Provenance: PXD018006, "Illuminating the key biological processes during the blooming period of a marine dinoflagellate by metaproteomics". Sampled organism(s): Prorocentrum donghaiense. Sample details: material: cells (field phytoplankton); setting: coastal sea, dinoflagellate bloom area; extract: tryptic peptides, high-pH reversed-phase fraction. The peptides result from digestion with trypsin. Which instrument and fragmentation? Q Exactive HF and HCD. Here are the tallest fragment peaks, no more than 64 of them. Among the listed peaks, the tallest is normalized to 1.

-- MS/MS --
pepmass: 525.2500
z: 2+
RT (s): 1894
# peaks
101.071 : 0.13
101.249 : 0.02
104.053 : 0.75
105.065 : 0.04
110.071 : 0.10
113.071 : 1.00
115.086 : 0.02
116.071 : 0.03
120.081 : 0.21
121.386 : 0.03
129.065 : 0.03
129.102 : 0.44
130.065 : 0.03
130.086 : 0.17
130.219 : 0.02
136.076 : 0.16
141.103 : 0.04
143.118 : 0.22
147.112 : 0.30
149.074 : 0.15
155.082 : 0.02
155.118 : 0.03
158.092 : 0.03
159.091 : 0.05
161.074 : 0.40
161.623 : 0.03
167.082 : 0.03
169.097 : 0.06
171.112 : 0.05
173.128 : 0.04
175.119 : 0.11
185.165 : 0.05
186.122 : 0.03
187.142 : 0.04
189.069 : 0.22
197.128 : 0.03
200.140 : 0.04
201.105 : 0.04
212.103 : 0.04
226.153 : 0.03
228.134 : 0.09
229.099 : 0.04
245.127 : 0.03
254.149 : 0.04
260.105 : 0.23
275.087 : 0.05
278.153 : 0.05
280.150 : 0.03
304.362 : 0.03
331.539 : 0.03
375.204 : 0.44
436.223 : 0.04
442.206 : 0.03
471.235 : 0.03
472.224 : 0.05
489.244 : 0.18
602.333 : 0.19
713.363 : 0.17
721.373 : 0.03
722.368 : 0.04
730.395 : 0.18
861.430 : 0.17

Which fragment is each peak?
y1 +K 147.112 | y2 +M 278.153 | y3 +P 375.204 | y4 +N 489.244 | y4²⁺ 245.127 | y5 +I 602.333 | y6 +Q 730.395 | y7 +M 861.430 | b2 +GM 189.069 | y1-H2O 129.102 | y1-NH3 130.086 | y4-H2O 471.235 | y4-NH3 472.224 | y6-NH3 713.363 | a2 161.074 | int IN-CO 200.140 | int PM-CO 201.105 | int NP 212.103 | int IN 228.134 | int PM 229.099 | int MQ 260.105 | imm. Q 101.071 | imm. M 104.053

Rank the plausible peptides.
* GMMQINPMK - near certain, 99%

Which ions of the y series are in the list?
y1, y2, y3, y4, y5, y6 and y7.

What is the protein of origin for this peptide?
Uncharacterized protein (PCOR1329_LOCUS36175, A0ABN9T702, Prorocentrum cordatum), residues 4 to 12; number of other genes with the same peptide: 1.